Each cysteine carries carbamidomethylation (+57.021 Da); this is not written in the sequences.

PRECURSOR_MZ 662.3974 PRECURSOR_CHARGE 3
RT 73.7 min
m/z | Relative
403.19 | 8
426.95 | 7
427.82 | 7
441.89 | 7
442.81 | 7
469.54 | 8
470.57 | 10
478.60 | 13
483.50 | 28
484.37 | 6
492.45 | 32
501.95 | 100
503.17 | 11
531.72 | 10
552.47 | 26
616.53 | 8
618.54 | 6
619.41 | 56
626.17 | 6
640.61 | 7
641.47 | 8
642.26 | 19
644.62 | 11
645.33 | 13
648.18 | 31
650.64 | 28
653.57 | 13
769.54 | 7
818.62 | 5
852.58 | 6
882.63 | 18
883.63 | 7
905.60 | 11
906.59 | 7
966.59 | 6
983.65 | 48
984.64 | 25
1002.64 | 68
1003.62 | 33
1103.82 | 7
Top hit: (carb)-LAKRVSALTPSTTLAITAK
ID confidence: very weak
Next best: LAK(carb)RVSALTPSTTLAITAK [very weak]
The fragments leave the site open.
Precursor neutral mass: 1984.170 Da
Explained peaks (first sequence): 616.53 y6; 818.62 y8; 905.60 y9; 1002.64 y10; 501.95 y10^2; 1103.82 y11; 552.47 y11^2; 644.62 y13^2; 769.54 b7; 882.63 b8; 441.89 b8^2; 983.65 b9; 492.45 b9^2; 966.59 b9-17; 483.50 b9-18^2; 883.63 b8 iso1; 906.59 y9 iso1; 984.64 b9 iso1; 1003.62 y10 iso1

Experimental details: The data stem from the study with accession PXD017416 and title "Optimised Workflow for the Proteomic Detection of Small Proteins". Species sampled: Bacillus subtilis subsp. subtilis str. 168. Recorded for this sample: strain: 168 trp+; material: cells; extract: Lys-C digest; method: LTQ Orbitrap Elite, CID. For these spectra the fragmentation method was CID. MS2 resolution: low (0.5 m/z tolerance).